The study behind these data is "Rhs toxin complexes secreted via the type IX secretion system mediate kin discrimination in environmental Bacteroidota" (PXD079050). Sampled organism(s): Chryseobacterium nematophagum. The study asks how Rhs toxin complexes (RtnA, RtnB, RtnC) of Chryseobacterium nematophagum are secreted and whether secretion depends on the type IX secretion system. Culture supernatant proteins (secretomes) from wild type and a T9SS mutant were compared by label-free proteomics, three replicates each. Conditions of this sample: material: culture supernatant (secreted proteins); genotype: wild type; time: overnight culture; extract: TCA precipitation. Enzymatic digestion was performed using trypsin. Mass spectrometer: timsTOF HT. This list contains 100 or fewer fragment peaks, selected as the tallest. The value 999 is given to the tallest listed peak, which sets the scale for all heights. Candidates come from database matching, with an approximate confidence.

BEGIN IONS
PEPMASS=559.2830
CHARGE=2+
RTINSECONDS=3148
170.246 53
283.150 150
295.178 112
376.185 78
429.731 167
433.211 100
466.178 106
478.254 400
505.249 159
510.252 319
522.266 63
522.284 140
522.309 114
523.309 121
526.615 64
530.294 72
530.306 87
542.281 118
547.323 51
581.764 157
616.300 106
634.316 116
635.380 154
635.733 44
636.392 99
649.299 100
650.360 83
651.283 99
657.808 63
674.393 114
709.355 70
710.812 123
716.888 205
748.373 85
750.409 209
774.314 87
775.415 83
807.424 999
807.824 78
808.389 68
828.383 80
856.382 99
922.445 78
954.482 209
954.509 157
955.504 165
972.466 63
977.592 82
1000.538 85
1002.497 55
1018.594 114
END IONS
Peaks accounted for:
ion	m/z
y7	807.424
y6	750.409
y8	954.482
y5	635.380
y4	522.284
internal-FGDL	433.211
internal-DLF	376.185
Proposed peptides:
  YFGDLFDLK: 99%
Mods: none | Chemical formula: C55H76N10O15 | Error: +2.0 ppm | Neutral mass: 1116.551 Da | Residues whose order the peaks leave open: F6-K9